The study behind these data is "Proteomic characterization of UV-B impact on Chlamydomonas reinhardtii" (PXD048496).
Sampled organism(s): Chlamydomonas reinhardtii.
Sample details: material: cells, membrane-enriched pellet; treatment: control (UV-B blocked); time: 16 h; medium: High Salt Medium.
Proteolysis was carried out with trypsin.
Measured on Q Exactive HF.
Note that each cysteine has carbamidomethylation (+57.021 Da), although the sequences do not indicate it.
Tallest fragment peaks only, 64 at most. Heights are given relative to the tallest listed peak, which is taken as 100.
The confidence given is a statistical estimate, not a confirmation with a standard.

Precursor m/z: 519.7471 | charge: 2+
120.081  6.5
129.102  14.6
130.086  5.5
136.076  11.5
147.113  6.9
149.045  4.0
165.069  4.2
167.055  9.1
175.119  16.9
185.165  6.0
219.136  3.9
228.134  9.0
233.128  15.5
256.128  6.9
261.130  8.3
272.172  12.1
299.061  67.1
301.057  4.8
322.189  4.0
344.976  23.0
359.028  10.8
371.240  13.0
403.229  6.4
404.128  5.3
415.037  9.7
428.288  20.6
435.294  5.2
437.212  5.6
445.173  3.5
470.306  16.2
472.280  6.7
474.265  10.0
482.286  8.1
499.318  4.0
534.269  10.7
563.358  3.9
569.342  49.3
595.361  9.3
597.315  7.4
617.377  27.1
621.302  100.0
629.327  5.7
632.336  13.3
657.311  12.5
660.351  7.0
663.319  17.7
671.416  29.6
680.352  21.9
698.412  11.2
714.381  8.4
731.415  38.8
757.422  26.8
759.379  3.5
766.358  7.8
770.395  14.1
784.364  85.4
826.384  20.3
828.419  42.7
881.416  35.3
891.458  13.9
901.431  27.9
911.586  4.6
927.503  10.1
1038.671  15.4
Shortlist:
1. M(+15.99)CNFVVPR [0.90]
Formula: C44H71N13O12S2
Monoisotopic mass: 1037.4787 Da
Precursor mass error: +1.0 ppm
Matched intensity: 14%
Cleavages seen: 7 of 7
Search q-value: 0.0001
Taxon: Chlamydomonas reinhardtii
Precursor neutral mass: 1037.480 Da
Order not fixed by the main ion series: none
Fragment assignments:
| m/z | ion |
|---|---|
| 175.12 | y1 |
| 272.17 | y2 |
| 371.24 | y3 |
| 470.31 | y4 |
| 617.38 | y5 |
| 731.42 | y6 |
| 891.46 | y7 |
| 120.08 | imm. F |
Looks chimeric with: SAPYSMIDR (2+, m/z 520.25): b3 256.13, y3 403.23, y4 534.27, y5 621.30, y6 784.36, y7 881.42